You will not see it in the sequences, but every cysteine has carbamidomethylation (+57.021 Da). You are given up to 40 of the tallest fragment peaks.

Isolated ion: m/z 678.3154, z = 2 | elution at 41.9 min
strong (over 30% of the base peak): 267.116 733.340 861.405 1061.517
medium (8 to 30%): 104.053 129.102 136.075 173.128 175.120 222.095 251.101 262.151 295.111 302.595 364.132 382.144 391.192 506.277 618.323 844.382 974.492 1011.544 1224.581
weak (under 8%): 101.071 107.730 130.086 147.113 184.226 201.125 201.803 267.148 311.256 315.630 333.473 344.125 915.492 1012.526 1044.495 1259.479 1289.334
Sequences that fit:
* MYSLQDNIESR	confident, 99%
Modifications: none; Precursor error: -1.8 ppm; Cleavages seen: 9 of 10; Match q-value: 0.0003; Protein: Nephrocystin 3-like N-terminal domain-containing protein (ASPBRDRAFT_162737, A0A1L9U5M6); Species: Aspergillus brasiliensis; Observed mass: 1354.616 Da
Identified fragments:
y1	175.120
y2	262.151
y3	391.192
y5	618.323
y6	733.340
y7	861.405
y8	974.492
y9	1061.517
y10	1224.581
b2	295.111
b3	382.144
y7-NH3	844.382
y9-NH3	1044.495
b3-H2O	364.132
a2	267.116
int(SL-CO)	173.128
int(SL)	201.125
int(YS)	251.101
Q immonium	101.071
M immonium	104.053
Y immonium	136.075

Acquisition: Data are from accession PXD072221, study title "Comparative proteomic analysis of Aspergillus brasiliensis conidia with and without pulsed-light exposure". Sampled organism(s): Aspergillus brasiliensis CBS 101740. Proteins briefly migrated in SDS-PAGE, excised as a single band, cysteines alkylated, trypsin digested; label-free LC-MS/MS on a Q Exactive HF. The sample: strain: CBS 101740; material: conidia; treatment: untreated control; dose: 0 J/cm2. Protease for the digest: trypsin. MS instrument: Q Exactive HF.